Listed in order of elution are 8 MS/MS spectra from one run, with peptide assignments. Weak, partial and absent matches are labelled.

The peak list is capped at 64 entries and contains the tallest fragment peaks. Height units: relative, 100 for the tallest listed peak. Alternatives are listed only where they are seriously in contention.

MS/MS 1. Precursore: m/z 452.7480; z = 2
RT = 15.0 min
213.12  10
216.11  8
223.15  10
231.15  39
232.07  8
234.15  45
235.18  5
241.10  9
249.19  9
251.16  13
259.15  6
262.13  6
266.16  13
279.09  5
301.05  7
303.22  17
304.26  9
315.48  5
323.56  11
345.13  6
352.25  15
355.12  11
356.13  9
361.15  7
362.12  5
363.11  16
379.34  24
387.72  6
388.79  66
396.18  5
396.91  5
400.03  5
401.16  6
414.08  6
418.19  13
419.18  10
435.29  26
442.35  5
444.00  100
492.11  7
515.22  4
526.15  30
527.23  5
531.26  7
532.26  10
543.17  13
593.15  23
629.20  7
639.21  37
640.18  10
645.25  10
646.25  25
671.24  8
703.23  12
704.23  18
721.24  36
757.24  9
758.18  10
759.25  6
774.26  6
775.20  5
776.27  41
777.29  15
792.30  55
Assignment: KHIYESK
P(correct): 0.99
Marked peaks:
213.12  10 "none"
216.11  8 "y2-H2O+"
223.15  10 "none"
231.15  39 "none"
232.07  8 "none"
234.15  45 "y2+"
235.18  5 "none"
241.10  9 "none"
249.19  9 "b2-NH3+"
251.16  13 "none"
259.15  6 "none"
262.13  6 "none"
266.16  13 "b2+"
279.09  5 "none"
301.05  7 "none"
303.22  17 "none"
304.26  9 "none"
315.48  5 "none"
323.56  11 "none"
345.13  6 "y3-H2O+"
352.25  15 "none"
355.12  11 "none"
356.13  9 "none"
361.15  7 "b3-H2O+"
362.12  5 "none"
363.11  16 "y3+"
379.34  24 "b3+"
387.72  6 "none"
388.79  66 "y6++"
396.18  5 "none"
396.91  5 "none"
400.03  5 "none"
401.16  6 "none"
414.08  6 "none"
418.19  13 "none"
419.18  10 "none"
435.29  26 "none"
442.35  5 "none"
444.00  100 "prec-H2O++"
492.11  7 "none"
515.22  4 "none"
526.15  30 "y4+"
527.23  5 "y4+ M+1"
531.26  7 "none"
532.26  10 "none"
543.17  13 "none"
593.15  23 "none"
629.20  7 "none"
639.21  37 "y5+"
640.18  10 "y5+ M+1"
645.25  10 "none"
646.25  25 "none"
671.24  8 "b5+"
703.23  12 "none"
704.23  18 "none"
721.24  36 "none"
757.24  9 "none"
758.18  10 "b6+"
759.25  6 "none"
774.26  6 "none"
775.20  5 "none"
776.27  41 "y6+"
777.29  15 "y6+ M+1"
792.30  55 "none"

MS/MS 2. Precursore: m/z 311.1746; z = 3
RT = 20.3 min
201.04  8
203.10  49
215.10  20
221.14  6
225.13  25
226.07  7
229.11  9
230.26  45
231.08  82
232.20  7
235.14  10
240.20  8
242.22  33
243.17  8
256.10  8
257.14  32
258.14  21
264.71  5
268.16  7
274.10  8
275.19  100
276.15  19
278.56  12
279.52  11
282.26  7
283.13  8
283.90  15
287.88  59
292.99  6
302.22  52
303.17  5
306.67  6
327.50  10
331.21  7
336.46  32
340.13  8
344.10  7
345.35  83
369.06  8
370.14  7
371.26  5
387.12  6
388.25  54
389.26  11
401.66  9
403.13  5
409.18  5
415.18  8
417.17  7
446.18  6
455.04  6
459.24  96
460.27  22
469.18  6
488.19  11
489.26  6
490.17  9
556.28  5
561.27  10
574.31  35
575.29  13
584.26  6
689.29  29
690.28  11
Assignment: ELDDAIKK
P(correct): 0.99
Marked peaks:
201.04  8 "none"
203.10  49 "none"
215.10  20 "a2+"
221.14  6 "none"
225.13  25 "b2-H2O+"
226.07  7 "none"
229.11  9 "none"
230.26  45 "y4++"
231.08  82 "none"
232.20  7 "none"
235.14  10 "none"
240.20  8 "none"
242.22  33 "none"
243.17  8 "none"
256.10  8 "none"
257.14  32 "y2-H2O+"
258.14  21 "none"
264.71  5 "none"
268.16  7 "none"
274.10  8 "none"
275.19  100 "y2+"
276.15  19 "none"
278.56  12 "none"
279.52  11 "none"
282.26  7 "none"
283.13  8 "none"
283.90  15 "none"
287.88  59 "y5++"
292.99  6 "none"
302.22  52 "none"
303.17  5 "none"
306.67  6 "none"
327.50  10 "none"
331.21  7 "none"
336.46  32 "none"
340.13  8 "b3-H2O+"
344.10  7 "none"
345.35  83 "y6++"
369.06  8 "none"
370.14  7 "none"
371.26  5 "none"
387.12  6 "none"
388.25  54 "y3+"
389.26  11 "y3+ M+1"
401.66  9 "y7++"
403.13  5 "none"
409.18  5 "none"
415.18  8 "none"
417.17  7 "none"
446.18  6 "none"
455.04  6 "none"
459.24  96 "y4+"
460.27  22 "y4+ M+1"
469.18  6 "none"
488.19  11 "none"
489.26  6 "none"
490.17  9 "none"
556.28  5 "y5-H2O+"
561.27  10 "none"
574.31  35 "y5+"
575.29  13 "y5+ M+1"
584.26  6 "none"
689.29  29 "y6+"
690.28  11 "y6+ M+1"

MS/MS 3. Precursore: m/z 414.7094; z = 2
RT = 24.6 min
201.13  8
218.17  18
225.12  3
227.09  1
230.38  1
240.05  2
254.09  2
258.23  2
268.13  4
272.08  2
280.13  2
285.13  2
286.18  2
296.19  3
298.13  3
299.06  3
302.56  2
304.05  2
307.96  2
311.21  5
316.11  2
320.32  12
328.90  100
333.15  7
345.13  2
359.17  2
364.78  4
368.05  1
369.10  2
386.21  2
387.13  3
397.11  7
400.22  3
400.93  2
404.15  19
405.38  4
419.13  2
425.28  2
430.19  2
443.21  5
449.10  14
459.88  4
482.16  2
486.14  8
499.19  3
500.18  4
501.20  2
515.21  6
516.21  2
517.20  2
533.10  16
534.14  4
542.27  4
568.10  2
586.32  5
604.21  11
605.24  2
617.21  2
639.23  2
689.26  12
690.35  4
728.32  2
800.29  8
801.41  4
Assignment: [Gln->pyro-Glu]-QLAEADAK
P(correct): 0.99
Marked peaks:
201.13  8 "y2-NH3+"
218.17  18 "y2+"
225.12  3 "b2+"
227.09  1 "none"
230.38  1 "none"
240.05  2 "none"
254.09  2 "none"
258.23  2 "none"
268.13  4 "a3+"
272.08  2 "none"
280.13  2 "none"
285.13  2 "none"
286.18  2 "none"
296.19  3 "b3+"
298.13  3 "none"
299.06  3 "none"
302.56  2 "none"
304.05  2 "none"
307.96  2 "none"
311.21  5 "none"
316.11  2 "y3-NH3+"
320.32  12 "none"
328.90  100 "none"
333.15  7 "y3+"
345.13  2 "none"
359.17  2 "none"
364.78  4 "none"
368.05  1 "none"
369.10  2 "none"
386.21  2 "y4-H2O+"
387.13  3 "y4-NH3+"
397.11  7 "a4+"
400.22  3 "none"
400.93  2 "none"
404.15  19 "y4+"
405.38  4 "none"
419.13  2 "none"
425.28  2 "none"
430.19  2 "none"
443.21  5 "none"
449.10  14 "none"
459.88  4 "none"
482.16  2 "none"
486.14  8 "none"
499.19  3 "none"
500.18  4 "none"
501.20  2 "none"
515.21  6 "y5-H2O+"
516.21  2 "none"
517.20  2 "none"
533.10  16 "y5+"
534.14  4 "y5+ M+1"
542.27  4 "none"
568.10  2 "none"
586.32  5 "y6-H2O+"
604.21  11 "y6+"
605.24  2 "y6+ M+1"
617.21  2 "none"
639.23  2 "none"
689.26  12 "none"
690.35  4 "none"
728.32  2 "none"
800.29  8 "none"
801.41  4 "none"

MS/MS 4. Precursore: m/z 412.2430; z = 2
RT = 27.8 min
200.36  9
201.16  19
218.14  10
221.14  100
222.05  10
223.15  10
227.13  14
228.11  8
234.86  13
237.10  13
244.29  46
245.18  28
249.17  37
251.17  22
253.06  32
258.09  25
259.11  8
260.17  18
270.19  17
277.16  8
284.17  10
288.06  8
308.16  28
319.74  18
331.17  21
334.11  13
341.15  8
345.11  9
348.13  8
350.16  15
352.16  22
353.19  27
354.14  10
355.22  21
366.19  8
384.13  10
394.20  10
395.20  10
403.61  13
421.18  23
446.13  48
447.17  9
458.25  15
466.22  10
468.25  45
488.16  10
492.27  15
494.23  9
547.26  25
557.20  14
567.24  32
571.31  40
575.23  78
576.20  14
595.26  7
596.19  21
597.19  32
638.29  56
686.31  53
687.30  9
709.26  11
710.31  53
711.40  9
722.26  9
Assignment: unknown

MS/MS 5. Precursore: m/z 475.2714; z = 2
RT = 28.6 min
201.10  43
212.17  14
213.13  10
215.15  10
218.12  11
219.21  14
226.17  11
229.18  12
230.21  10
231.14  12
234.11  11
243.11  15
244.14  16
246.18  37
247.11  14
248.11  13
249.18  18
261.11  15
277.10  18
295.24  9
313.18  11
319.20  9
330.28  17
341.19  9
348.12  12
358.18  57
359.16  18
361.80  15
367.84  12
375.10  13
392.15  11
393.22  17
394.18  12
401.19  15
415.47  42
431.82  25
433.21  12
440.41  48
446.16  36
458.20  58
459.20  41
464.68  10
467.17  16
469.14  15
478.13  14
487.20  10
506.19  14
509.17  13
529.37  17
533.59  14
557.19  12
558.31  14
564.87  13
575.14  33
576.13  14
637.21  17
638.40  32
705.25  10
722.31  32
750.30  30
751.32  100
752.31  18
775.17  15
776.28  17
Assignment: unassigned

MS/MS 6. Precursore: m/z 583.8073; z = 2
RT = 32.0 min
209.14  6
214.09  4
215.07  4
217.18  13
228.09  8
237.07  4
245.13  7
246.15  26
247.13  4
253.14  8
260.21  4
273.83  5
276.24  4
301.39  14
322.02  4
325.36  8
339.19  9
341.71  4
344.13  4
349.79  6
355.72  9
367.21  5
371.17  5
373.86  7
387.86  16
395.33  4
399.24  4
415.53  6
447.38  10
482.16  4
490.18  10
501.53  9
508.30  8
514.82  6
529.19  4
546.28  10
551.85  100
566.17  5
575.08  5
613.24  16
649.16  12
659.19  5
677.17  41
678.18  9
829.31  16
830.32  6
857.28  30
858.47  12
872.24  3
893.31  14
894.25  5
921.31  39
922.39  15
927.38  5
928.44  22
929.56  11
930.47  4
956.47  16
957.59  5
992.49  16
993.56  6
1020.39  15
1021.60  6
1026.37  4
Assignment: LREM[Oxidation]MPFVK
P(correct): 0.95
Marked peaks:
209.14  6 "none"
214.09  4 "none"
215.07  4 "none"
217.18  13 "none"
228.09  8 "y2-H2O+"
237.07  4 "none"
245.13  7 "none"
246.15  26 "y2+"
247.13  4 "none"
253.14  8 "b2-NH3+"
260.21  4 "none"
273.83  5 "none"
276.24  4 "none"
301.39  14 "none"
322.02  4 "none"
325.36  8 "none"
339.19  9 "b5++"
341.71  4 "none"
344.13  4 "none"
349.79  6 "none"
355.72  9 "none"
367.21  5 "none"
371.17  5 "a3+"
373.86  7 "none"
387.86  16 "none"
395.33  4 "none"
399.24  4 "b3+"
415.53  6 "none"
447.38  10 "none"
482.16  4 "none"
490.18  10 "y4+"
501.53  9 "none"
508.30  8 "none"
514.82  6 "none"
529.19  4 "b4-NH3+"
546.28  10 "b4+"
551.85  100 "none"
566.17  5 "none"
575.08  5 "none"
613.24  16 "none"
649.16  12 "none"
659.19  5 "b5-H2O+"
677.17  41 "b5+"
678.18  9 "b5+ M+1"
829.31  16 "none"
830.32  6 "none"
857.28  30 "none"
858.47  12 "none"
872.24  3 "none"
893.31  14 "a7+"
894.25  5 "none"
921.31  39 "b7+"
922.39  15 "b7+ M+1"
927.38  5 "none"
928.44  22 "none"
929.56  11 "none"
930.47  4 "none"
956.47  16 "none"
957.59  5 "none"
992.49  16 "none"
993.56  6 "none"
1020.39  15 "b8+"
1021.60  6 "none"
1026.37  4 "none"

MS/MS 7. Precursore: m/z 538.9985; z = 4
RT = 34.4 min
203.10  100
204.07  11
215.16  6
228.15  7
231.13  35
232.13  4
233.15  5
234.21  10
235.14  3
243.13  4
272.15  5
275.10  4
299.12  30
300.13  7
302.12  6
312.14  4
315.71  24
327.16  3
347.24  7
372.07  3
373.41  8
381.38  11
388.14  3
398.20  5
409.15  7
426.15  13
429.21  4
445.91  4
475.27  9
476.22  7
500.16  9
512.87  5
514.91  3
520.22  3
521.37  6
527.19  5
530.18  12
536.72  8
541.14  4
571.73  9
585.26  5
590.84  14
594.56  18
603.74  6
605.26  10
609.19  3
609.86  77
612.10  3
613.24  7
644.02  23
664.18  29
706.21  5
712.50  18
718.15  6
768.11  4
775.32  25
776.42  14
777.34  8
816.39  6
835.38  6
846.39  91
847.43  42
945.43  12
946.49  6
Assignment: YYGGC[Carbamidomethyl]EHVDVVEDIARDR
P(correct): 0.99
Marked peaks:
203.10  100 "none"
204.07  11 "none"
215.16  6 "none"
228.15  7 "none"
231.13  35 "none"
232.13  4 "none"
233.15  5 "none"
234.21  10 "none"
235.14  3 "none"
243.13  4 "none"
272.15  5 "y2-H2O+"
275.10  4 "none"
299.12  30 "a2+"
300.13  7 "none"
302.12  6 "none"
312.14  4 "none"
315.71  24 "y5++"
327.16  3 "b2+"
347.24  7 "none"
372.07  3 "none"
373.41  8 "y6++"
381.38  11 "none"
388.14  3 "none"
398.20  5 "none"
409.15  7 "none"
426.15  13 "none"
429.21  4 "none"
445.91  4 "none"
475.27  9 "none"
476.22  7 "none"
500.16  9 "y4-NH3+"
512.87  5 "none"
514.91  3 "none"
520.22  3 "none"
521.37  6 "none"
527.19  5 "none"
530.18  12 "none"
536.72  8 "y9++"
541.14  4 "none"
571.73  9 "y14+++"
585.26  5 "none"
590.84  14 "b10++ or y15+++"
594.56  18 "y10++"
603.74  6 "none"
605.26  10 "none"
609.19  3 "none"
609.86  77 "y16+++"
612.10  3 "none"
613.24  7 "none"
644.02  23 "y11++"
664.18  29 "y17+++"
706.21  5 "none"
712.50  18 "y12++"
718.15  6 "none"
768.11  4 "none"
775.32  25 "none"
776.42  14 "none"
777.34  8 "none"
816.39  6 "none"
835.38  6 "none"
846.39  91 "none"
847.43  42 "none"
945.43  12 "none"
946.49  6 "none"

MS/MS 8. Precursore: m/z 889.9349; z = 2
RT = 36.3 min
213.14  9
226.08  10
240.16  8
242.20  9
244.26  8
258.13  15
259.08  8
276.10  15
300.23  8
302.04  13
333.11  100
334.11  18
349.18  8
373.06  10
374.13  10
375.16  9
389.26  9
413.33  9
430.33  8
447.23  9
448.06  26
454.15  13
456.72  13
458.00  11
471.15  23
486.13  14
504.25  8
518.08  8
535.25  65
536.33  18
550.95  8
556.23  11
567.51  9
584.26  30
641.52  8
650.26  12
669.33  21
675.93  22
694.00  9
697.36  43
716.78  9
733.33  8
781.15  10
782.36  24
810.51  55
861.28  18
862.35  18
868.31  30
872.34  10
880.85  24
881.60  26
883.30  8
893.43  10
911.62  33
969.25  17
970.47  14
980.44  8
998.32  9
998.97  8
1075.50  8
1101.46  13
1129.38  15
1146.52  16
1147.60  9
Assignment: RGAGEILLTSMDSDGEK
P(correct): 0.99
Marked peaks:
213.14  9 "none"
226.08  10 "none"
240.16  8 "none"
242.20  9 "none"
244.26  8 "none"
258.13  15 "y2-H2O+"
259.08  8 "none"
276.10  15 "y2+"
300.23  8 "none"
302.04  13 "none"
333.11  100 "y3+"
334.11  18 "none"
349.18  8 "none"
373.06  10 "none"
374.13  10 "none"
375.16  9 "none"
389.26  9 "none"
413.33  9 "none"
430.33  8 "none"
447.23  9 "none"
448.06  26 "y4+"
454.15  13 "b5-NH3+"
456.72  13 "none"
458.00  11 "none"
471.15  23 "b5+"
486.13  14 "none"
504.25  8 "none"
518.08  8 "none"
535.25  65 "y5+"
536.33  18 "y5+ M+1"
550.95  8 "none"
556.23  11 "a6+"
567.51  9 "none"
584.26  30 "b6+"
641.52  8 "none"
650.26  12 "y6+"
669.33  21 "a7+"
675.93  22 "none"
694.00  9 "none"
697.36  43 "b7+"
716.78  9 "none"
733.33  8 "none"
781.15  10 "y7+"
782.36  24 "none"
810.51  55 "b8+"
861.28  18 "none"
862.35  18 "none"
868.31  30 "y8+"
872.34  10 "none"
880.85  24 "prec-H2O++"
881.60  26 "none"
883.30  8 "none"
893.43  10 "b9-H2O+"
911.62  33 "b9+"
969.25  17 "y9+"
970.47  14 "none"
980.44  8 "b10-H2O+"
998.32  9 "none"
998.97  8 "none"
1075.50  8 "none"
1101.46  13 "none"
1129.38  15 "none"
1146.52  16 "none"
1147.60  9 "none"

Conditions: In terms of species, the sample is from Bacillus subtilis subsp. subtilis NCIB 3610 = ATCC 6051 = DSM 10. Sample conditions: strain: NCIB 3610; material: pellicle biofilm cells; time: 28 h. Peptides were generated by digestion with trypsin. How were the ions fragmented? By HCD. The fragment scans are low resolution (about ±0.5 m/z).